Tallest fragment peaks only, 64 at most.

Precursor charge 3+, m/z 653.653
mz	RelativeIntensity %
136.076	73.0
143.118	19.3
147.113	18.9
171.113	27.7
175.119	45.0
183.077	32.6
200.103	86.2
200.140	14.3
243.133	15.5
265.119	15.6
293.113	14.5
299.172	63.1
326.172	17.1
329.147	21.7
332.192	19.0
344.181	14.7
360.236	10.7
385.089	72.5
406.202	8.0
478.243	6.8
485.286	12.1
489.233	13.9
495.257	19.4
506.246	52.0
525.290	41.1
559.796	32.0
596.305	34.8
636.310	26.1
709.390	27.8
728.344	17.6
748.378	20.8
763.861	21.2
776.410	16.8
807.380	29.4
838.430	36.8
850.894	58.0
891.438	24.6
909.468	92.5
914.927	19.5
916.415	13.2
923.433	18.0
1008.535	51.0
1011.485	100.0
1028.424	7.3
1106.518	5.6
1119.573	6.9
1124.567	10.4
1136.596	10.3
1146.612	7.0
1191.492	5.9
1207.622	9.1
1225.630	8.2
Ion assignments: 147.113 = y1, 1011.485 = y10, 506.246 = y10++, 1124.567 = y11, 1225.630 = y12, 200.103 = b2, 329.147 = b3, 728.344 = b13++, 183.077 = b2-NH3, 326.172 = internal LET-H2O, 344.181 = internal LET, 136.076 = Y immonium
Proposed peptide: AQEYLETLPSGEHSGVNK (confidence 0.90)
Chemical formula: C84H131N23O31 | Explained intensity: 31% | Bonds covered: 7 of 17 | Source protein: DENN domain-containing protein 2A (Dennd2a, Q8C4S8) | Protein's organism: Mus musculus | Measured neutral mass: 1957.937 Da

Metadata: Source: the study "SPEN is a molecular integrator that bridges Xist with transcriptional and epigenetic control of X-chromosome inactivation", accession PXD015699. The origin of the sample is Mus musculus. Sample conditions: material: nuclear extract; extract: GFP-trap immunoprecipitate. The digesting enzyme was trypsin. Acquired on Q Exactive HF-X with HCD.